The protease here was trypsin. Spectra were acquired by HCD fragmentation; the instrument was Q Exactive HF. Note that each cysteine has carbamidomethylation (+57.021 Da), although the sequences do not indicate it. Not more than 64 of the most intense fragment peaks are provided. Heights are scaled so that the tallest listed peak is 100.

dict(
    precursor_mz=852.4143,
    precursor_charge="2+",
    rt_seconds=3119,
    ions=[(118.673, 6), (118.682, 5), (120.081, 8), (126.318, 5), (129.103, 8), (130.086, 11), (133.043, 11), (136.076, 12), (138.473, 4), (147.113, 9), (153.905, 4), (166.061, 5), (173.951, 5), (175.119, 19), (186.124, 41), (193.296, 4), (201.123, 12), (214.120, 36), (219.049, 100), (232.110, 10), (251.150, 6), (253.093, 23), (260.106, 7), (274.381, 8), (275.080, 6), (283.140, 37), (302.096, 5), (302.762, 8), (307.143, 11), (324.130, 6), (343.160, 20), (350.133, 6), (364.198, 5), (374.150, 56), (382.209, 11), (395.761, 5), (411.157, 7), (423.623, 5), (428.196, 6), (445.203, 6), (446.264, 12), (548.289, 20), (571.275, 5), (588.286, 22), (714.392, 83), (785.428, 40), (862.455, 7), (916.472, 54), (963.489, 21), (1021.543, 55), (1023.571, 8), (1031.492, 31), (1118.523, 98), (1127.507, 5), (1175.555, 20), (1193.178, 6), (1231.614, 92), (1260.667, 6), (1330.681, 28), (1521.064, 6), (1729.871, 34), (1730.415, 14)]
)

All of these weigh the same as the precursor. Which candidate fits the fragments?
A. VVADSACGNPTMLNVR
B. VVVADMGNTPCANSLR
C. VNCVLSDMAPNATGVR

(C)

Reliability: 99%
Fragment ions: 175.119 y1, 714.392 y7, 785.428 y8, 916.472 y9, 1031.492 y10, 1118.523 y11, 1231.614 y12, 1330.681 y13, 214.120 b2, 374.150 b3, 186.124 a2, 201.123 LS internal, 232.110 CV-CO internal, 260.106 CV internal, 275.080 NC internal, 283.140 APN internal, 133.043 imm. C(cam)